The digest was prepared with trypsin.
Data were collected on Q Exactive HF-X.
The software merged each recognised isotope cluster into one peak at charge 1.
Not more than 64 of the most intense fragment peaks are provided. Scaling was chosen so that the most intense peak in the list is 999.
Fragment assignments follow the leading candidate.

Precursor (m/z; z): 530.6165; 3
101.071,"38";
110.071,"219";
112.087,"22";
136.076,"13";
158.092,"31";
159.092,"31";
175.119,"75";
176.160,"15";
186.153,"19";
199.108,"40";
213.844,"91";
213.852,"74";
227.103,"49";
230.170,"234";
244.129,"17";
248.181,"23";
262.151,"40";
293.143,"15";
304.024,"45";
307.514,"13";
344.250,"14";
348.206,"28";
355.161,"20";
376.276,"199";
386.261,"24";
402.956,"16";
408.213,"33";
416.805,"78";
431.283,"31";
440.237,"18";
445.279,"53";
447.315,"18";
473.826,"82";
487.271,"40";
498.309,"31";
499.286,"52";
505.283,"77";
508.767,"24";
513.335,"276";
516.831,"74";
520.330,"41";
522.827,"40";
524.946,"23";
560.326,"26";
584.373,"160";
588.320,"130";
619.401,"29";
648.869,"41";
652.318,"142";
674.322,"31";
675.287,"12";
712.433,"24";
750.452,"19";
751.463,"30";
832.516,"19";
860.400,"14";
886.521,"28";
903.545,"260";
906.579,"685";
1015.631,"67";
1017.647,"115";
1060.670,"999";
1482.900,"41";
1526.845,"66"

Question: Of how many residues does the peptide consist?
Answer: The peptide has 10 residues.

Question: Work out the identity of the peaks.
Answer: [(513.335, "y2+"), (230.170, "tag ion"), (110.071, "imm(H)"), (376.276, "y1+"), (584.373, "y3+"), (652.318, "b4+"), (588.320, "b4-CH4SO+"), (505.283, "b3+"), (487.271, "b3-H2O+"), (101.071, "imm(Q)"), (348.206, "y4-NH3++"), (712.433, "y4+"), (524.946, "parent-NH3+++"), (355.161, "internal PEQ"), (860.400, "b6-H2O+")]

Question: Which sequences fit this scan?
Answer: [TMT6plex]-TSSM[Oxidation]PEQAHK[TMT6plex]
Confidence: near certain, 99%